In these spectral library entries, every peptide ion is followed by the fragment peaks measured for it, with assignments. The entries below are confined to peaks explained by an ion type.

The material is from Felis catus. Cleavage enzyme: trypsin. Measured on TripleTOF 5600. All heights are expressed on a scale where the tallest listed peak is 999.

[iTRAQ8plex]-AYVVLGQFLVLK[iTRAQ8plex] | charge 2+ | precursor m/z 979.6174
136.075 48 immonium Y
348.252 26 a1
376.246 333 b1
451.314 215 y1
511.317 63 a2
539.310 237 b2
564.401 131 y2
610.385 62 a3
638.378 369 b3
663.472 71 y3
737.448 311 b4
776.557 49 y4
850.547 131 b5
907.549 41 b6
923.617 56 y5
1035.626 80 b7
1108.695 111 y7
1182.684 87 b8
1221.804 87 y8
1295.780 67 b9
1320.861 58 y9
1394.836 98 b10
1419.925 33 y10
1958.235 999 parent
Estimated probability: 99%